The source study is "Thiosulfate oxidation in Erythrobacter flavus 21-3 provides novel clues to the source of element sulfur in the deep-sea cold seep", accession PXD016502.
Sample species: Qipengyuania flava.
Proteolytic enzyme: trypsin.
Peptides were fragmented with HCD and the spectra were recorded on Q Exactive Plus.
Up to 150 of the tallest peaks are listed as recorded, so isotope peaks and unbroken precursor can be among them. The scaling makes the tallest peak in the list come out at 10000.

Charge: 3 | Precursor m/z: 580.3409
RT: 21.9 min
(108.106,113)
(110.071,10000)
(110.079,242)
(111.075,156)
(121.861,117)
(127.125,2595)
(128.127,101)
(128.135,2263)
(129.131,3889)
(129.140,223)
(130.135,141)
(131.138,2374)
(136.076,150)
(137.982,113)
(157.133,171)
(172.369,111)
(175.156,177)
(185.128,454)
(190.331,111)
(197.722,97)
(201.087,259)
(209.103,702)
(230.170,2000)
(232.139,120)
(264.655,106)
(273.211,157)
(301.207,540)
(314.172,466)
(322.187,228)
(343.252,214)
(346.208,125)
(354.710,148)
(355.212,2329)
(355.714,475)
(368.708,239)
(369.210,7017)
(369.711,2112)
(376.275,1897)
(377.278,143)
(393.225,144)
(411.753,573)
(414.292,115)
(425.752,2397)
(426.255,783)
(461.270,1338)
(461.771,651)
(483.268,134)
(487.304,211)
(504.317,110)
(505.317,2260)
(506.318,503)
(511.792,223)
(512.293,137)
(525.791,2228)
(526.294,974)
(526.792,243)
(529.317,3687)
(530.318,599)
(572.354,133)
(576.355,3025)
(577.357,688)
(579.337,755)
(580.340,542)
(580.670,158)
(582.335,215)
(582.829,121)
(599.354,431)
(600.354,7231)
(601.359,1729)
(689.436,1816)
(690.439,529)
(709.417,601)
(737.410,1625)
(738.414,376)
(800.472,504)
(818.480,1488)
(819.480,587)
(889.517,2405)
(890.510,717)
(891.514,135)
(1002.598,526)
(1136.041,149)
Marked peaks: 110.071 (Imm-H); 111.075 (Imm-H isotope); 127.125 (reporter); 128.127 (reporter); 128.135 (reporter); 129.131 (reporter); 129.140 (reporter); 130.135 (reporter); 131.138 (reporter); 157.133 (internal LA-CO); 185.128 (internal LA); 201.087 (internal AE); 209.103 (internal AH); 230.170 (whole tag); 273.211 (a1); 301.207 (b1); 314.172 (internal LAE); 322.187 (internal AHL); 369.210 (b5++); 369.711 (b5++ isotope); 376.275 (y1); 377.278 (y1 isotope); 393.225 (internal AHLA); 414.292 (b2); 425.752 (b6++); 426.255 (b6++ isotope); 461.270 (b7++); 461.771 (b7++ isotope); 487.304 (y2-H2O); 505.317 (y2); 506.318 (y2 isotope); 525.791 (b8++); 526.294 (b8++ isotope); 526.792 (b8++ 2nd isotope); 529.317 (b3); 530.318 (b3 isotope); 576.355 (y3); 577.357 (y3 isotope); 580.340 (prec+++); 580.670 (prec+++ isotope); 582.335 (b9++); 600.354 (b4); 601.359 (b4 isotope); 689.436 (y4); 690.439 (y4 isotope); 709.417 (a5); 737.410 (b5); 738.414 (b5 isotope); 800.472 (y5-H2O); 818.480 (y5); 819.480 (y5 isotope); 889.517 (y6); 1002.598 (y7)
Best match: [TMT6plex]-AIDAHLAELAEK[TMT6plex] [0.99]
Modifications: a TMT 6/10/11-plex tag on the N-terminus and a TMT 6/10/11-plex tag on K12 | Mass error: -1.3 ppm | Share of listed intensity explained: 90% | Observed mass: 1738.001 Da | Residues the ladder does not order: none